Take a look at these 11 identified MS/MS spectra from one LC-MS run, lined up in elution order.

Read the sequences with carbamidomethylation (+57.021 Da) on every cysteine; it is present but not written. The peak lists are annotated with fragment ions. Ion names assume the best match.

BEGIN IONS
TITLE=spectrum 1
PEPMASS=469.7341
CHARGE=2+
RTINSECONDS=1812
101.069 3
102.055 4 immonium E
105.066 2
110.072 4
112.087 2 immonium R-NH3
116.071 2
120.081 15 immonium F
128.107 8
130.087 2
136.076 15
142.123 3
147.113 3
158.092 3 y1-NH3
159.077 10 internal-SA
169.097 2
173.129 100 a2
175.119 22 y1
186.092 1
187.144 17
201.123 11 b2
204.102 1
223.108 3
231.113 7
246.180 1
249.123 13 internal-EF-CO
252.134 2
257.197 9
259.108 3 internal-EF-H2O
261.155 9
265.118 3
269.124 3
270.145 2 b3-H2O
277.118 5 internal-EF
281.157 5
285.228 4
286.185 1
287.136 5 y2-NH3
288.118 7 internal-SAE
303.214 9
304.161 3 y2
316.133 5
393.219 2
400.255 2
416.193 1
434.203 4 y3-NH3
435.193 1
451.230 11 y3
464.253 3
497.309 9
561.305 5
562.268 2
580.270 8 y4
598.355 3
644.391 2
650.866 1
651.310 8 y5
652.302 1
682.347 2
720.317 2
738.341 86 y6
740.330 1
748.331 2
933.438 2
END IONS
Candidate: SISAEFER (confidence 0.99)
Molecular formula: C40H63N11O15
Precursor neutral mass: 937.454 Da

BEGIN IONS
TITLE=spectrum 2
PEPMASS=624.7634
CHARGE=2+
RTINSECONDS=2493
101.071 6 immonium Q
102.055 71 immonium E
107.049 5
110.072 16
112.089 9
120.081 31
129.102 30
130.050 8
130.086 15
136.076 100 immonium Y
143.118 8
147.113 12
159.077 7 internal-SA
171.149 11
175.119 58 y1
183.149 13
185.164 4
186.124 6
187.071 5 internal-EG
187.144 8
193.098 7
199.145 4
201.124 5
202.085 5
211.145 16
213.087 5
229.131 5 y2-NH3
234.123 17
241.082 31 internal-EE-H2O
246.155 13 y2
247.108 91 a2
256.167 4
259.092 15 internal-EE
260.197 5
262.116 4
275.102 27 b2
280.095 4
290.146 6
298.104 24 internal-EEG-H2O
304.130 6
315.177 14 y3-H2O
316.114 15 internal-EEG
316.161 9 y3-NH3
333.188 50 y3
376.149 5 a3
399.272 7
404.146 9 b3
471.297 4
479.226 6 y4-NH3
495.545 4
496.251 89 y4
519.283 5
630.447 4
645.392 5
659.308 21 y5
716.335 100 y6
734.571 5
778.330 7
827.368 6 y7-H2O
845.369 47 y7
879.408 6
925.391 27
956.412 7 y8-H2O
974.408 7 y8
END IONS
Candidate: [Gln->pyro-Glu]-QYEEGYYSAR (confidence 0.99)
Molecular formula: C56H73N13O20
Precursor neutral mass: 1247.512 Da

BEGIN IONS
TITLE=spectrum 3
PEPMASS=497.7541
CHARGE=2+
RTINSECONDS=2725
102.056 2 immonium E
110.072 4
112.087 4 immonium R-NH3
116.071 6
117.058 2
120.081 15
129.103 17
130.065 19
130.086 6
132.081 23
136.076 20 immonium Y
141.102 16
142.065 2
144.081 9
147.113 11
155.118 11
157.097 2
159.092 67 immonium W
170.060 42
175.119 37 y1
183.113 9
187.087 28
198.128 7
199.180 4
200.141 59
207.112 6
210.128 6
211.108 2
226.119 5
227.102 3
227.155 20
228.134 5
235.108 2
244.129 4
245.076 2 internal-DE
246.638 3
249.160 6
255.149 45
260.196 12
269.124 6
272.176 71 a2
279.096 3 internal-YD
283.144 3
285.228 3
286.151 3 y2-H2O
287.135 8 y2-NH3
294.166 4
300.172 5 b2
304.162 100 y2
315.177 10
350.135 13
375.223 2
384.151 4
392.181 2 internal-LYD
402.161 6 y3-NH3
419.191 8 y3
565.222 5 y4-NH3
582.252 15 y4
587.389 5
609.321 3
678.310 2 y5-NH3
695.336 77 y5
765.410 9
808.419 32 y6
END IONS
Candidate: WILYDER (confidence 0.99)
Molecular formula: C47H67N11O13
Precursor neutral mass: 993.494 Da

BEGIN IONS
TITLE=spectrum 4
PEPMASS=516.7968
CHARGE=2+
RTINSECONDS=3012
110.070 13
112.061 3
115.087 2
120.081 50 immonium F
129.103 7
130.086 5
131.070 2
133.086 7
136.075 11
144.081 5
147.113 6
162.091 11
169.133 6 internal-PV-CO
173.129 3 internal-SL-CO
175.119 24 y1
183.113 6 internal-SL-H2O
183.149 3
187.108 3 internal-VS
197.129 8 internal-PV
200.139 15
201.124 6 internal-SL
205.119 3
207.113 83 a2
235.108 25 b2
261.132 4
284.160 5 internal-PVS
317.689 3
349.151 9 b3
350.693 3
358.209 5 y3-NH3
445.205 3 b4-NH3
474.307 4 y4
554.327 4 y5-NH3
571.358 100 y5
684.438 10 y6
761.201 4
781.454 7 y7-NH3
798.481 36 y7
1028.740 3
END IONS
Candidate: SFNLPVSLR (confidence 0.99)
Molecular formula: C47H77N13O13
Precursor neutral mass: 1031.579 Da

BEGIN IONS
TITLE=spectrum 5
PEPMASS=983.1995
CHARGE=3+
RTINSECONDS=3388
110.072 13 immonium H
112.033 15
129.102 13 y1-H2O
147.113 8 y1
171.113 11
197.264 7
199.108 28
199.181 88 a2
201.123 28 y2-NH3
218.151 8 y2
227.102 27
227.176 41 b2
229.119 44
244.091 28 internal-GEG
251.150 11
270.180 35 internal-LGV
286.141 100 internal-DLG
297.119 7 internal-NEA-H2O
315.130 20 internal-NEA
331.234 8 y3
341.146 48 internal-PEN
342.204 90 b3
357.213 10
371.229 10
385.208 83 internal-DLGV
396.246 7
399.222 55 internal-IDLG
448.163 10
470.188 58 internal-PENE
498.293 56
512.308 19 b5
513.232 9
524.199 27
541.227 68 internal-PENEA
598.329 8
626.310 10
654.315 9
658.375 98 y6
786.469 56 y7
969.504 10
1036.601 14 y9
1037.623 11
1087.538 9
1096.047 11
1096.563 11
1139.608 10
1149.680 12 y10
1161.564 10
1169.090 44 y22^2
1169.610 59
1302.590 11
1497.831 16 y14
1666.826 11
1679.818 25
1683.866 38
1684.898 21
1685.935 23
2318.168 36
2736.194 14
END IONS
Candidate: IIDLGVPENEAIGEGGYALHLKPETLAK (confidence 0.90)
Molecular formula: C133H215N33O42
Precursor neutral mass: 2946.577 Da

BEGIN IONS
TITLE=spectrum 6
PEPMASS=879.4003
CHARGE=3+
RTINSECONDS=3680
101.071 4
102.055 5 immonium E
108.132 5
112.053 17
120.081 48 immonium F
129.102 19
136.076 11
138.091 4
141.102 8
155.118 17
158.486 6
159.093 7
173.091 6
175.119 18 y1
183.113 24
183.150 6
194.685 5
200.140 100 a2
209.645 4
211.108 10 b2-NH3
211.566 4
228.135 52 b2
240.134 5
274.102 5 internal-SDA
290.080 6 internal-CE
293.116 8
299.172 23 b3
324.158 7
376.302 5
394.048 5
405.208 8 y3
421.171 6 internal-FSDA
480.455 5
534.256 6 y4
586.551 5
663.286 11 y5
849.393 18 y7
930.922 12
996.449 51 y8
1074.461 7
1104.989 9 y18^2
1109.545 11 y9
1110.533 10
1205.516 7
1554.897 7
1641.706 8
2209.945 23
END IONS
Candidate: NLAEFSDAFCEDKIFSVEETER (confidence 0.90)
Molecular formula: C114H170N28O42S
Precursor neutral mass: 2635.179 Da

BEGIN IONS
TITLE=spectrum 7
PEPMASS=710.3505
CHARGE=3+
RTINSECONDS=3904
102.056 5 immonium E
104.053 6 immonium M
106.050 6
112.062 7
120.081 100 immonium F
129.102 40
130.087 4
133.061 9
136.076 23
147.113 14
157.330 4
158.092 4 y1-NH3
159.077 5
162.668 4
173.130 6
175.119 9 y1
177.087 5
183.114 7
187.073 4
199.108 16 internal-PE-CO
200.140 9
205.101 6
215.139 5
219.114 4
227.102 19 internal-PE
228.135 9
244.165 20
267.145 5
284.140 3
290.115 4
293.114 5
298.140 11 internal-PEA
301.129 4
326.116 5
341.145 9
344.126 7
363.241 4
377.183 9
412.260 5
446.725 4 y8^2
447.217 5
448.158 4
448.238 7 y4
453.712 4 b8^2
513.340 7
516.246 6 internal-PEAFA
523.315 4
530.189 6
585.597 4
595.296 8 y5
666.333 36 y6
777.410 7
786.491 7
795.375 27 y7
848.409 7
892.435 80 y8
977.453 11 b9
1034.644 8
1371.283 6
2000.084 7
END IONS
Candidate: FEKGESLDAFLPEAFAMAR (confidence 0.90)
Molecular formula: C97H145N23O29S
Precursor neutral mass: 2128.030 Da

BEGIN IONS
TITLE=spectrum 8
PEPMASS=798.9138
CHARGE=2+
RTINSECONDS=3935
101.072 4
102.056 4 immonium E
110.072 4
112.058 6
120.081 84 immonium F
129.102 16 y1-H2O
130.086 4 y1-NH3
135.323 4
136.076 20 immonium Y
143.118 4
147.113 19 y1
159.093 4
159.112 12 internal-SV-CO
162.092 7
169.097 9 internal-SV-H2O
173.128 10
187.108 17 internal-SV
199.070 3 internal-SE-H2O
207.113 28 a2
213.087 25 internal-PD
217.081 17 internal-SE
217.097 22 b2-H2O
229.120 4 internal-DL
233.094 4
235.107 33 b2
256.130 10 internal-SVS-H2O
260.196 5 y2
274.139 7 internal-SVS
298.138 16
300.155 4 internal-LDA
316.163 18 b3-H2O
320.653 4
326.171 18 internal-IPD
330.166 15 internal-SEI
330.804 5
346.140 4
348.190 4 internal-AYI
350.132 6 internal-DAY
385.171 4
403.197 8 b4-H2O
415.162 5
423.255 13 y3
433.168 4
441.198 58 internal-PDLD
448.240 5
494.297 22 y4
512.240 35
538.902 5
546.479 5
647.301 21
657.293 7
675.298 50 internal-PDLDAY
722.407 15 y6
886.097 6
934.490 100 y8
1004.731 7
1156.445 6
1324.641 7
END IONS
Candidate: FSVSEIPDLDAYIK (confidence 0.99)
Molecular formula: C74H113N15O24
Precursor neutral mass: 1595.813 Da

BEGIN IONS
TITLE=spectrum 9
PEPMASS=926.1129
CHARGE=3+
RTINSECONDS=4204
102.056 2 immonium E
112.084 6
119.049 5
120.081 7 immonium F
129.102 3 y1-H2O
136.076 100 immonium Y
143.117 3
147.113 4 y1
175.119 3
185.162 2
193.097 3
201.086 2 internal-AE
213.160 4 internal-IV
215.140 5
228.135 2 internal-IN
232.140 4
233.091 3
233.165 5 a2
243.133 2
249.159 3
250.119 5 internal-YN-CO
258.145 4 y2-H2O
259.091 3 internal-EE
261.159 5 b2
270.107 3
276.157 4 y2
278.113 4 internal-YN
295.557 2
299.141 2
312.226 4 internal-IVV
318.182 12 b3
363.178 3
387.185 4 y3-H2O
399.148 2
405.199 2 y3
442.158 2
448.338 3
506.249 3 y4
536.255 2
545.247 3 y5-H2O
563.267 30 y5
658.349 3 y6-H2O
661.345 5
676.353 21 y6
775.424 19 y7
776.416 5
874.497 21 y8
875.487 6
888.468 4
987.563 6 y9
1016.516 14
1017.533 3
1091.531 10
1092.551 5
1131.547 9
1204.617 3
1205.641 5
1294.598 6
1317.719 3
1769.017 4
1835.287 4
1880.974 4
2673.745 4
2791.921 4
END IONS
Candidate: LFGINSAETDEDGYNYIVVIGTEEK (confidence 0.90)
Molecular formula: C123H186N28O45
Precursor neutral mass: 2775.317 Da

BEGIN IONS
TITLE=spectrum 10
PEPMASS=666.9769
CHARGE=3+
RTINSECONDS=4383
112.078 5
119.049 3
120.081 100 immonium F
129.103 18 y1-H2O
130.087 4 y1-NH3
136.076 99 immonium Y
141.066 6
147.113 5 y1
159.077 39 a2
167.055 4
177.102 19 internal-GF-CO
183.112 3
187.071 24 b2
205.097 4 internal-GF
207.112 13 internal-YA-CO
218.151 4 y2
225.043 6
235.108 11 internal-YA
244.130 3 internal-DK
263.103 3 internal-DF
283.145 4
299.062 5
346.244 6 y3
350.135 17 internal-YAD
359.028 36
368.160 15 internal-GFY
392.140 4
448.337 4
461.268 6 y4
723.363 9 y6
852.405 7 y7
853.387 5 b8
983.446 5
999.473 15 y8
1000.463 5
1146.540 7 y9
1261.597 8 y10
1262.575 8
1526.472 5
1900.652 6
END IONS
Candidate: DAIGFYADFFEDFDKAK (confidence 0.99)
Molecular formula: C95H127N19O29
Precursor neutral mass: 1997.909 Da

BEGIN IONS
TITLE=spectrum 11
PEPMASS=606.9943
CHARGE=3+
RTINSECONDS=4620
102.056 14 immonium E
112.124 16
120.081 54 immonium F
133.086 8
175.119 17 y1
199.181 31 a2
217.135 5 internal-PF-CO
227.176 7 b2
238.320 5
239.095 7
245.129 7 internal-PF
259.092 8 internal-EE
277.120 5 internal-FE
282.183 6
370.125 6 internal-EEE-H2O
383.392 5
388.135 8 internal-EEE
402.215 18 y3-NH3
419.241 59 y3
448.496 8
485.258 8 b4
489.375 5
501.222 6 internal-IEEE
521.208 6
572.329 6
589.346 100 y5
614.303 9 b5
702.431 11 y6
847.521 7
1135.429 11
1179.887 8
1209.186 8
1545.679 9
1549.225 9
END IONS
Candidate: LIEEEIFENLGIPFR (confidence 0.99)
Molecular formula: C85H131N19O25
Precursor neutral mass: 1817.961 Da

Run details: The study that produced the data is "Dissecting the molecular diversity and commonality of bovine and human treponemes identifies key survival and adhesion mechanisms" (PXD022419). The sample: organism: Treponema pedis; material: cell pellet. Proteins were proteolysed with trypsin. Instrument | Q Exactive.